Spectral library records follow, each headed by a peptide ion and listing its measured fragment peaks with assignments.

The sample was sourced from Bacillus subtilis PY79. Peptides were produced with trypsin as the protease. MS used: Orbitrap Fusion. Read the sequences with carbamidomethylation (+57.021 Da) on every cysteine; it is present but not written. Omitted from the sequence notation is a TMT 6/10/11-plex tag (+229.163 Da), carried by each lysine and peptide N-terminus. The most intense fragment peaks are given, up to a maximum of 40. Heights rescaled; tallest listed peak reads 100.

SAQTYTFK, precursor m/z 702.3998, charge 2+
#1 176.160 5
#2 188.160 4
#3 230.171 34 tag ion
#4 248.181 5
#5 259.268 100
#6 289.208 3 a1
#7 317.203 7 b1
#8 360.245 3 a2
#9 376.277 12 y1
#10 388.241 4 b2
#11 416.251 3
#12 477.325 3
#13 479.289 4
#14 488.304 3 a3
#15 493.286 3
#16 516.299 9 b3
#17 523.345 6 y2
#18 528.805 8
#19 547.341 4
#20 585.347 5
#21 617.347 7 b4
#22 624.393 7 y3
#23 628.331 5
#24 634.375 5
#25 640.388 3
#26 752.416 3 a5
#27 774.432 6
#28 777.448 5
#29 780.411 6 b5
#30 787.457 5 y4
#31 881.458 5 b6
#32 888.504 5 y5
#33 1056.601 5
#34 1087.598 3 y7
#35 1141.690 4
#36 1174.630 3
#37 1228.649 5
#38 1245.663 20
#39 1385.785 3
#40 1403.796 27 precursor
Estimated confidence: very high

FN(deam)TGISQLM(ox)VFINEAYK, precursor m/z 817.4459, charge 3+
#1 120.081 10 F immonium
#2 136.076 6 Y immonium
#3 176.160 6
#4 216.098 6
#5 230.171 44 tag ion
#6 248.181 9
#7 259.268 100
#8 301.244 9
#9 329.239 15
#10 352.253 10
#11 376.277 32 y1
#12 442.324 6
#13 489.361 12
#14 492.267 14 b2
#15 539.341 14 y2
#16 557.351 27
#17 610.378 13 y3
#18 618.405 8
#19 650.337 12 b4
#20 685.411 14
#21 689.442 12
#22 763.421 26 b5
#23 795.953 12
#24 798.495 13
#25 808.943 30
#26 832.444 9 b6-H2O
#27 836.512 9
#28 850.455 11 b6
#29 853.465 15 y5
#30 945.565 9
#31 966.546 8 y6
#32 978.512 28 b7
#33 1016.602 6
#34 1077.653 11
#35 1091.596 18 b8
#36 1145.644 10
#37 1192.680 8
#38 1237.639 8
#39 1305.766 9
#40 1475.865 24
Estimated confidence: high